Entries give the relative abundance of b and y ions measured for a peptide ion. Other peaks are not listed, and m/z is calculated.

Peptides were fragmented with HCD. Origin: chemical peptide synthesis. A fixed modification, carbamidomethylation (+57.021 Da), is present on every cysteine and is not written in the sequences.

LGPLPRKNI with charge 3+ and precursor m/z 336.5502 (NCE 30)
132.102 = 2 <y1>,
171.113 = 7 <b2>,
246.145 = 1 <y2>,
268.166 = 4 <b3>,
314.200 = 9 <y5²⁺>,
370.742 = 4 <y6²⁺>,
419.269 = 6 <y7²⁺>,
447.780 = 21 <y8²⁺>,
530.341 = 2 <y4>,
627.394 = 100 <y5>,
740.478 = 17 <y6>

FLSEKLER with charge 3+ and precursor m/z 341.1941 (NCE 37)
175.119 = 92 <y1>,
273.174 = 17 <y4²⁺>,
304.162 = 38 <y2>,
381.211 = 10 <y6²⁺>,
417.246 = 100 <y3>,
545.341 = 76 <y4>,
674.383 = 23 <y5>,
761.415 = 44 <y6>

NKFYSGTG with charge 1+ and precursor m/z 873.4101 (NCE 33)
243.145 = 60 <b2>,
390.214 = 100 <b3>,
484.204 = 11 <y5>,
553.277 = 33 <b4>,
631.272 = 13 <y6>,
640.309 = 22 <b5>,
759.367 = 10 <y7>,
798.378 = 10 <b7>

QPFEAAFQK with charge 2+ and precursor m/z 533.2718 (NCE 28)
147.113 = 41 <y1>,
226.119 = 2 <b2>,
275.171 = 19 <y2>,
373.187 = 2 <b3>,
420.716 = 17 <y7²⁺>,
422.240 = 32 <y3>,
469.243 = 11 <y8²⁺>,
493.277 = 59 <y4>,
564.314 = 100 <y5>,
644.304 = 2 <b6>,
693.357 = 45 <y6>,
791.372 = 2 <b7>,
840.425 = 62 <y7>,
919.431 = 5 <b8>,
937.478 = 3 <y8>

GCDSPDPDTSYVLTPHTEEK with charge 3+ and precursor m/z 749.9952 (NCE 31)
147.113 = 4 <y1>,
218.059 = 52 <b2>,
276.155 = 8 <y2>,
322.156 = 3 <y5²⁺>,
333.086 = 26 <b3>,
370.682 = 10 <y6²⁺>,
405.198 = 4 <y3>,
420.118 = 27 <b4>,
421.206 = 4 <y7²⁺>,
477.748 = 1 <y8²⁺>,
506.246 = 16 <y4>,
517.171 = 1 <b5>,
632.198 = 4 <b6>,
643.305 = 16 <y5>,
702.854 = 3 <y12²⁺>,
740.357 = 100 <y6>,
808.894 = 39 <y14²⁺>,
841.405 = 45 <y7>,
866.407 = 4 <y15²⁺>,
914.934 = 21 <y16²⁺>,
954.489 = 52 <y8>,
958.450 = 7 <y17²⁺>,
1015.963 = 1 <y18²⁺>,
1032.357 = 5 <b10>,
1053.557 = 31 <y9>,
1195.421 = 6 <b11>,
1216.621 = 16 <y10>,
1294.489 = 4 <b12>,
1303.653 = 14 <y11>,
1404.701 = 8 <y12>,
1519.728 = 3 <y13>,
1616.780 = 8 <y14>